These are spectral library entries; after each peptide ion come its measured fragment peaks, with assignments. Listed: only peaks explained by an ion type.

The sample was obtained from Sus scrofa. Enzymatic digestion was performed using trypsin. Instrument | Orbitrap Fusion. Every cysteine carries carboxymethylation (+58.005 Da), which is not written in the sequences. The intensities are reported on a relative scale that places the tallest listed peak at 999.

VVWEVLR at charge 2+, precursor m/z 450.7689
159.091|132 "W immonium"
171.148|711 "a2"
175.118|161 "y1"
199.144|128 "b2"
288.203|59 "y2"
316.128|75 "internal WE"
343.187|230 "y5-NH3²⁺"
351.700|40 "y5²⁺"
387.271|164 "y3"
415.196|33 "internal VWE"
498.302|44 "y4-H2O"
516.314|284 "y4"
702.393|999 "y5"
801.462|55 "y6"
P(correct): 99%

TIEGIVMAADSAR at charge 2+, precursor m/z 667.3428
175.119|73 "y1"
187.071|55 "internal EG"
187.144|778 "a2"
197.129|51 "b2-H2O"
215.139|271 "b2"
243.133|40 "internal IE"
300.157|62 "internal IEG"
333.189|123 "y3"
344.184|58 "b3"
383.195|51 "b4-H2O"
399.222|37 "internal EGIV"
401.204|183 "b4"
448.217|64 "y4"
486.293|102 "a5"
496.276|88 "b5-H2O"
514.287|48 "b5"
519.253|177 "y5"
590.290|358 "y6"
595.349|46 "b6-H2O"
721.330|665 "y7"
820.399|999 "y8"
933.487|117 "y9"
990.503|484 "y10"
1119.546|644 "y11"
P(correct): 99%

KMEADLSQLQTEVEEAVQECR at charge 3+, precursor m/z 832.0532
242.148|129 "internal QL"
336.134|289 "y2"
465.176|244 "y3"
572.785|125 "b10²⁺"
575.239|216 "b5"
593.236|701 "y4"
623.312|162 "b11²⁺"
688.333|230 "b6"
692.299|555 "y5"
763.342|547 "y6"
892.380|625 "y7"
903.428|458 "b8"
1016.505|359 "b9"
1021.427|999 "y8"
1120.497|499 "y9"
1144.566|269 "b10"
1249.535|161 "y10"
1350.591|336 "y11"
P(correct): 99%

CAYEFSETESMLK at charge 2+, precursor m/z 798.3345
134.027|68 "a1"
136.075|753 "Y immonium"
147.112|104 "y1"
205.064|529 "a2"
215.050|39 "b2-H2O"
233.059|651 "b2"
260.198|71 "y2"
265.119|131 "internal YE-CO"
293.113|391 "internal YE"
364.152|66 "internal AYE"
391.239|50 "y3"
396.124|338 "b3"
410.204|112 "y7-H2O²⁺"
440.180|91 "internal YEF"
478.272|173 "y4"
497.173|71 "a4"
525.165|137 "b4"
607.306|72 "y5"
708.359|203 "y6"
819.393|54 "y7-H2O"
837.403|220 "y7"
924.435|893 "y8"
1053.501|91 "y9-H2O"
1071.504|999 "y9"
1182.536|108 "y10-H2O"
1200.548|549 "y10"
1363.613|163 "y11"
1364.612|200 "y11 13C"
P(correct): 99%

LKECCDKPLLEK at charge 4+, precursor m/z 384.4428
129.102|999 "y1-H2O"
130.086|223 "y1-NH3"
147.113|249 "y1"
183.149|147 "internal PL-CO"
199.181|21 "internal LL-CO"
211.144|122 "internal PL"
215.139|40 "internal LE-CO"
227.175|22 "internal LL"
242.186|55 "b2"
243.134|43 "internal LE"
244.130|41 "internal DK"
258.145|344 "y2-H2O"
263.070|29 "internal EC-CO"
273.054|21 "internal EC-H2O"
276.156|189 "y2"
277.049|23 "internal CD"
291.065|27 "internal EC"
300.192|220 "y5²⁺"
324.229|88 "internal PLL"
353.218|32 "b3-H2O"
355.726|20 "y6-NH3²⁺"
364.240|36 "y6²⁺"
371.229|46 "b3"
389.240|279 "y3"
405.143|23 "internal CDK"
419.159|33 "internal KEC"
421.753|25 "y7²⁺"
438.065|30 "internal CCD"
453.271|97 "internal PLLE"
474.561|100 "y11³⁺"
502.257|40 "y8²⁺"
502.325|137 "y4"
517.219|38 "b8²⁺"
532.243|20 "b4"
567.108|22 "internal ECCD"
573.761|51 "b9²⁺"
580.176|28 "internal KECC"
581.365|50 "y5-H2O"
582.768|57 "y9²⁺"
599.376|515 "y5"
638.283|106 "y10-H2O²⁺"
647.289|73 "y10²⁺"
727.471|30 "y6"
790.271|22 "b6-H2O"
808.282|58 "b6"
842.498|27 "y7"
936.373|56 "b7"
1003.506|22 "y8"
1033.429|24 "b8"
P(correct): 99%